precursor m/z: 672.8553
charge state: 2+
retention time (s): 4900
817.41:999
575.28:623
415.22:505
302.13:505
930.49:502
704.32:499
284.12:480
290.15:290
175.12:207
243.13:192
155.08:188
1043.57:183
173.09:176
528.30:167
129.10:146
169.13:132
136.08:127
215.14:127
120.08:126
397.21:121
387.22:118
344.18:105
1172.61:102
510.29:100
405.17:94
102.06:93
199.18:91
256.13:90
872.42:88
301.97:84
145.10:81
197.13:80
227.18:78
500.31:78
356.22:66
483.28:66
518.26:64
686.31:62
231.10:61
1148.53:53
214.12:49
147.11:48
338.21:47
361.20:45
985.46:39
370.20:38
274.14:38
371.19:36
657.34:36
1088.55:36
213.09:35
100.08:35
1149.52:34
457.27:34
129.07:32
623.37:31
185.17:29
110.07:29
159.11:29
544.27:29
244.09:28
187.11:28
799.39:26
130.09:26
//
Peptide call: ATELILEGIDDR (prob. 99%)
Molecular formula: C57H97N15O22; Monoisotopic mass: 1343.6933 Da; Precursor mass error: +2.1 ppm; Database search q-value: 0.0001; Precursor neutral mass: 1343.696 Da; Residues the ladder does not order: A1-T2
Labelled peaks:
* 175.12 = y1+
* 290.15 = y2+
* 405.17 = y3+
* 518.26 = y4+
* 575.28 = y5+
* 704.32 = y6+
* 817.41 = y7+
* 930.49 = y8+
* 1043.57 = y9+
* 1172.61 = y10+
* 173.09 = b2+
* 302.13 = b3+
* 415.22 = b4+
* 528.30 = b5+
* 686.31 = y6-H2O+
* 799.39 = y7-H2O+
* 155.08 = b2-H2O+
* 284.12 = b3-H2O+
* 397.21 = b4-H2O+
* 510.29 = b5-H2O+
* 623.37 = b6-H2O+
* 145.10 = a2+
* 274.14 = a3+
* 387.22 = a4+
* 500.31 = a5+
* 199.18 = internal-LI-CO
* 213.09 = internal-TE-H2O
* 215.14 = internal-EL-CO
* 227.18 = internal-LI
* 231.10 = internal-TE
* 243.13 = internal-EL
* 338.21 = internal-ELI-H2O
* 344.18 = internal-TEL
* 356.22 = internal-ELI
* 457.27 = internal-TELI
* 102.06 = Imm-E

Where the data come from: The sample under study is from Arabidopsis thaliana. The sample: strain: Columbia-0; genotype: wild type. The enzyme used for digestion was trypsin. How were the spectra acquired? On Q Exactive HF, using HCD.